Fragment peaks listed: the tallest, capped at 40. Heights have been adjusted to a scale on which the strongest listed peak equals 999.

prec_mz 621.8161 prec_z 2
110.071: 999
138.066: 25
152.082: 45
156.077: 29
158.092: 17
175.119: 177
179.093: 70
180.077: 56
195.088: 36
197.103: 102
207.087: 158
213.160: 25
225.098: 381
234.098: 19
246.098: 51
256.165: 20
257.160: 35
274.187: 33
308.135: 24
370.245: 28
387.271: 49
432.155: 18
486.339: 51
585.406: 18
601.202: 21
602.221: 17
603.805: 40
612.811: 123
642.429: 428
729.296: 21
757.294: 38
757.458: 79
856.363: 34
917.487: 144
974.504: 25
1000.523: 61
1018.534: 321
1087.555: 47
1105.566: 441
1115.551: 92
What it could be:
#1 HSTC(+57.02)DGVVLVR, 99%
Modifications: carbamidomethylation on C4; Elemental formula: C51H87N17O17S; Theoretical neutral mass: 1241.6187 Da; Error: -0.8 ppm; Explained intensity: 89%; Bonds covered: 10 of 10; Order taken from the database: none
Annotation: 110.07 (immonium H), 1105.57 (y10), 642.43 (y6), 225.10 (b2), 1018.53 (y9), 175.12 (y1), 207.09 (b2-H2O), 917.49 (y8), 612.81 (prec-H2O++), 197.10 (a2), 757.46 (y7), 1000.52 (y9-H2O), 486.34 (y4), 387.27 (y3), 1087.56 (y10-H2O), 757.29 (b7), 257.16 (y2-NH3), 856.36 (b8), 274.19 (y2), 370.25 (y3-NH3), 213.16 (int(VL)), 308.14 (b3-H2O), 729.30 (a7), 601.20 (b5), 256.17 (int(GVV)), 432.16 (int(C(+57.02)DGV)), 585.41 (y5), 158.09 (y1-NH3)

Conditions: Acquired with HCD fragmentation. The peptides are synthetic standards.